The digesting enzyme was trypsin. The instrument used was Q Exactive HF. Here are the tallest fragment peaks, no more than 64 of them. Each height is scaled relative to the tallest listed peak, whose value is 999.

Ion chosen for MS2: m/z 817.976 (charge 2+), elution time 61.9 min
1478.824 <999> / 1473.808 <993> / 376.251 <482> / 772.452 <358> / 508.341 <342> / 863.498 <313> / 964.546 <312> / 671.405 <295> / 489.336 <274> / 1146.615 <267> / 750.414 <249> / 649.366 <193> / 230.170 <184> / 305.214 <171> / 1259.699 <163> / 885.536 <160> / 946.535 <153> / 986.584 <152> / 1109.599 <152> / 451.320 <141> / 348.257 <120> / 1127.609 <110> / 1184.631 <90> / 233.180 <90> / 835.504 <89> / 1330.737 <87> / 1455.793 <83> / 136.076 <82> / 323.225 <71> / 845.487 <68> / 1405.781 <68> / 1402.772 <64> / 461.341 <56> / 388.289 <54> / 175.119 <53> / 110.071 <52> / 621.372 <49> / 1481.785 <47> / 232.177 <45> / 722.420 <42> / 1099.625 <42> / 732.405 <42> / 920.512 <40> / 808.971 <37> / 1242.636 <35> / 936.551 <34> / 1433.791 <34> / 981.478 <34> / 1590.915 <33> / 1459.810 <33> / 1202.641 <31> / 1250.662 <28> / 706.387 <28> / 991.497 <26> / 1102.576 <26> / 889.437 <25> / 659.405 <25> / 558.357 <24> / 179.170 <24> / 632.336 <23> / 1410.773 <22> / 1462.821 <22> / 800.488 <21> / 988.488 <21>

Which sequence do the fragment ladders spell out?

Precursor m/z 817.976, charge 2+, neutral mass 1633.937 Da.

y series, read from the C-terminus, starting from water plus a proton (19.018):
y1 451.320: +432.302 = K(+304.21)
y2 508.341: +57.021 = G
y3 671.405: +163.064 = Y
y4 772.452: +101.047 = T
y5 885.536: +113.084 = L/I
y6 986.584: +101.048 = T
y7 1146.615: +160.031 = C(+57.02)
y8 1259.699: +113.084 = L/I
Step from the last y ion to MH+: 375.25 = A with the terminal +304.21

b series read N-terminus first; origin at a proton (1.007):
b1 376.251: +375.244 = A with the terminal +304.21
b2 489.336: +113.085 = L/I
b3 649.366: +160.030 = C(+57.02)
b4 750.414: +101.048 = T
b5 863.498: +113.084 = L/I
b6 964.546: +101.048 = T
b7 1127.609: +163.063 = Y
b8 1184.631: +57.022 = G
MH+ less water exceeds the last b ion by 432.30, corresponding to K(+304.21)

The matched peptide is (tmtpro)-AIC(cam)TLTYGK(tmtpro), calculated mass 1633.936 Da. The mass differences alone cannot distinguish L from I.

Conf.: high, 99%
What each peak is: 451.32 (y1), 508.34 (y2), 671.41 (y3), 772.45 (y4), 885.54 (y5), 986.58 (y6), 1146.62 (y7), 1259.70 (y8), 376.25 (b1), 489.34 (b2), 649.37 (b3), 750.41 (b4), 863.50 (b5), 964.55 (b6), 1127.61 (b7), 1184.63 (b8), 732.41 (b4-18), 845.49 (b5-18), 946.54 (b6-18), 1109.60 (b7-18), 348.26 (a1), 461.34 (a2), 621.37 (a3), 722.42 (a4), 835.50 (a5), 936.55 (a6), 808.97 (precursor-18^2), 136.08 (Imm-Y), 305.21 (tag ion)